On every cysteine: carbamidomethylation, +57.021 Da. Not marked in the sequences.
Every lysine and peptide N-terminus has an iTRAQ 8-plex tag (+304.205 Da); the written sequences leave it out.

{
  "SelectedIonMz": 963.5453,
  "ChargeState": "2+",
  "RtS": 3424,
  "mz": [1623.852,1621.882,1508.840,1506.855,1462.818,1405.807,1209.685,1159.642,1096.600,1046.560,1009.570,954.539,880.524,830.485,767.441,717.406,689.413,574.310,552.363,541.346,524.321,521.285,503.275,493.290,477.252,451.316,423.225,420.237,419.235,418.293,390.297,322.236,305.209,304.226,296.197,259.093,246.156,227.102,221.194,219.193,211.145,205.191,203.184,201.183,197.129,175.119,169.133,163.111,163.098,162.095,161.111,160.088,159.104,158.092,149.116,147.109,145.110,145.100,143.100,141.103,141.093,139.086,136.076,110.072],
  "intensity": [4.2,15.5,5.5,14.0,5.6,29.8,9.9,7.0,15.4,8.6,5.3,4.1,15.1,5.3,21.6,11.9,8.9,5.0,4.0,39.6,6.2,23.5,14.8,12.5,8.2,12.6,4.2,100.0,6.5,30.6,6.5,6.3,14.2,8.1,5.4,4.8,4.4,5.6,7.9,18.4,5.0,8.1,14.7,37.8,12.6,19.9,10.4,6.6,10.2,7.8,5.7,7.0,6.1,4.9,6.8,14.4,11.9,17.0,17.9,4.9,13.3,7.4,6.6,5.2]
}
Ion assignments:
| m/z | ion |
|---|---|
| 175.12 | y1 |
| 246.16 | y2 |
| 541.35 | y5 |
| 767.44 | y7 |
| 880.52 | y8 |
| 1009.57 | y9 |
| 1096.60 | y10 |
| 1209.69 | y11 |
| 1405.81 | y13 |
| 1506.86 | y14 |
| 420.24 | b1 |
| 521.29 | b2 |
| 717.41 | b4 |
| 830.49 | b5 |
| 1046.56 | b7 |
| 1159.64 | b8 |
| 158.09 | y1-NH3 |
| 524.32 | y5-NH3 |
| 503.28 | b2-H2O |
| 493.29 | a2 |
| 689.41 | a4 |
| 954.54 | precursor-H2O++ |
| 169.13 | PV-CO internal |
| 197.13 | PV internal |
| 211.15 | LP internal |
| 227.10 | PE internal |
| 296.20 | PVV internal |
| 423.23 | PEPV internal |
Match: DTPVLSELPEPVVAR - firm
PTMs: only the fixed ones
Cleavages seen: 10 of 14
Protein: Adipocyte enhancer-binding protein 1 (AEBP1, Q8IUX7)
Protein positions: 504-518
Order not shown by the fragments: P3-V4, P9-E10, P11-V13

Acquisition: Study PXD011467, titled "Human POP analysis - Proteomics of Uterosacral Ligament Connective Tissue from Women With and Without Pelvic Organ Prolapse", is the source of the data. Source organism: Homo sapiens. Recorded for this sample: material: uterosacral ligament connective tissue. Digestion protease: trypsin. Measurements were performed with Q Exactive as the instrument.